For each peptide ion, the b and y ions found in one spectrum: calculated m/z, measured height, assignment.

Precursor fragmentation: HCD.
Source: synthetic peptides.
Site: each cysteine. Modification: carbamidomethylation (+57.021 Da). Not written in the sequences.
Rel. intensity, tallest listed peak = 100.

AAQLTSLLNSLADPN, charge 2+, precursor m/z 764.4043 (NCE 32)
133.061 / 2 [y1+];
143.081 / 3 [b2+];
230.114 / 100 [y2+];
271.140 / 16 [b3+];
345.140 / 20 [y3+];
384.224 / 5 [b4+];
416.178 / 3 [y4+];
485.272 / 6 [b5+];
572.304 / 3 [b6+];
685.388 / 7 [b7+];
798.472 / 6 [b8+];
912.515 / 2 [b9+];
999.547 / 5 [b10+]

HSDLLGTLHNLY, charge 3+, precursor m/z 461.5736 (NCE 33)
182.081 / 54 [y1+];
225.098 / 17 [b2+];
340.125 / 54 [b3+];
409.214 / 9 [y7++];
453.209 / 100 [b4+];
487.756 / 15 [b9++];
544.778 / 27 [b10++];
546.267 / 9 [y4+];
566.293 / 12 [b5+];
601.320 / 5 [b11++];
623.315 / 7 [b6+];
817.420 / 11 [y7+];
837.446 / 16 [b8+]

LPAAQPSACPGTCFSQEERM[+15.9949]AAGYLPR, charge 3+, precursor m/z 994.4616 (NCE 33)
175.119 / 28 [y1+];
211.144 / 78 [b2+];
272.172 / 39 [y2+];
282.181 / 83 [b3+];
353.218 / 78 [b4+];
385.256 / 11 [y3+];
481.277 / 72 [b5+];
605.341 / 22 [y5+];
676.378 / 11 [y6+];
747.415 / 17 [y7+];
1043.478 / 44 [y18++];
1044.467 / 39 [b19++];
1123.493 / 11 [y19++];
1159.012 / 6 [y20++];
1202.528 / 11 [y21++];
1251.054 / 100 [y22++];
1315.083 / 6 [y23++];
1355.607 / 17 [b25++]